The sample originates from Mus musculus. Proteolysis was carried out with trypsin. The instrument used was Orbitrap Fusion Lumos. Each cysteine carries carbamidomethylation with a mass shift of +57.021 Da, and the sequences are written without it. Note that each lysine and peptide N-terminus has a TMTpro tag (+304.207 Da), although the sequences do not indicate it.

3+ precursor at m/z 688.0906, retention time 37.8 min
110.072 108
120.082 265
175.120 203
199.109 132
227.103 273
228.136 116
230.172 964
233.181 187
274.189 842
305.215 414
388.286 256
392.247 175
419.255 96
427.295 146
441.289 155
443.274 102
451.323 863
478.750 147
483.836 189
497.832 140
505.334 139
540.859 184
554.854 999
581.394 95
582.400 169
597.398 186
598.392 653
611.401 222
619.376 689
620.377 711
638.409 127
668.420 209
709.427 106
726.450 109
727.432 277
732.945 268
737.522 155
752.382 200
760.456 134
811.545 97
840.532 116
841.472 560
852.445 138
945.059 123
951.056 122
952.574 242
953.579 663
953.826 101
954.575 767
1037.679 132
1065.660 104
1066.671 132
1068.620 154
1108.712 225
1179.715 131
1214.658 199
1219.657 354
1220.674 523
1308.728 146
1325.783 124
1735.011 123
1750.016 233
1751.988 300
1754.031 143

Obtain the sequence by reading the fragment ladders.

Precursor m/z = 688.0906, charge = 3+, neutral mass = 2061.250 Da.

From a start of water plus a proton (19.018), the y ions read from the C-terminal end:
y1 451.323: +432.305 = K(+304.21)
y2 598.392: +147.069 = F
y3 727.432: +129.040 = E
y4 841.472: +114.040 = N
y5 954.575: +113.103 = L/I
y6 1068.620: +114.045 = N
MH+ minus the last y ion: 993.64 = a gap, left open

b ladder as read from the N-terminus, with a proton (1.007) as the base:
b1 737.522: +736.515 = K(+304.21) with the terminal +304.21
b? 1108.712: +371.190 = a gap, left open

Between the cleavages of b 737.522 and y 1068.620, by the precursor mass: 257.12 = a gap that could be A + W

These singly charged ions give only part of the sequence: K[257.12 Da]NLNEFK. Any L could be I.

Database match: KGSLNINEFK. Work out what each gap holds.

GSL weighs 257.138, for the gap of 257.12.
Its calculated mass is 2061.240 Da, and the precursor gives 2061.250.

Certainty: 0.99
Fragment matches: immonium F (120.08) | intact tag (305.22) | b3++ (441.29) | y1 (451.32) | b4++ (497.83) | b5++ (554.85) | y2 (598.39) | b6++ (611.40) | b7++ (668.42) | y3-H2O (709.43) | y3 (727.43) | b8++ (732.95) | b1 (737.52) | y4 (841.47) | y5 (954.58) | y6 (1068.62) | b5 (1108.71) | y9-NH3 (1308.73)